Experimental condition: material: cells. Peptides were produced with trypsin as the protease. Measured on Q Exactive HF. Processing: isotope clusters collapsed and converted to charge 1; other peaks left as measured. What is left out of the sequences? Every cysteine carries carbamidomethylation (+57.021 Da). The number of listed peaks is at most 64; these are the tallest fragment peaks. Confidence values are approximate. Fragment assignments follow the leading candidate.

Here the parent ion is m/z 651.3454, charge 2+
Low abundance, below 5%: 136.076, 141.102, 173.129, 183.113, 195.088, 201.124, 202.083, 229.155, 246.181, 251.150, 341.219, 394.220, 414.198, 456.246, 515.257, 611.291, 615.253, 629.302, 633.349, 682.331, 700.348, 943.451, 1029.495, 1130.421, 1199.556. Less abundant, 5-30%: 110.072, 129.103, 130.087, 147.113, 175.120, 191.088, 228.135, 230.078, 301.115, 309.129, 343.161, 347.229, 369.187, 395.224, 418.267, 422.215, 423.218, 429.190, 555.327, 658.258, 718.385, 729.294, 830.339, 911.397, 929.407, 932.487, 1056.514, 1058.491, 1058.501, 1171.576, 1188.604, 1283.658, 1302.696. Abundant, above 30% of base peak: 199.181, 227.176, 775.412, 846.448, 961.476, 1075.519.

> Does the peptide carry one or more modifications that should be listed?
No.

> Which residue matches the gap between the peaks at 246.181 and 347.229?
Delta = 101.048; match: threonine (T) (residue mass 101.048).

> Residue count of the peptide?
12 amino acid residues.

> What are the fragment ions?
147.113 is y1, 246.181 is y2, 347.229 is y3, 418.267 is y4, 555.327 is y5, 718.385 is y6, 775.412 is y7, 846.448 is y8, 961.476 is y9, 1075.519 is y10, 1188.604 is y11, 227.176 is b2, 341.219 is b3, 456.246 is b4, 1056.514 is b10, 129.103 is y1-H2O, 130.087 is y1-NH3, 229.155 is y2-NH3, 1058.491 is y10-NH3, 1171.576 is y11-NH3, 199.181 is a2, 173.129 is TV-CO internal, 183.113 is TV-H2O internal, 201.124 is TV internal, 202.083 is ND-CO internal, 228.135 is LN internal, 230.078 is ND internal, 301.115 is NDA internal, 343.161 is LND internal, 414.198 is LNDA internal, 429.190 is AGYH internal, 110.072 is Imm-H, 136.076 is Imm-Y

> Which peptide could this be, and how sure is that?
ILNDAGYHATVK
Confidence: 0.99
Other contenders: none found

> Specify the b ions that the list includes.
b2, b3, b4 and b10.

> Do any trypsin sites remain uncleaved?
The peptide contains none.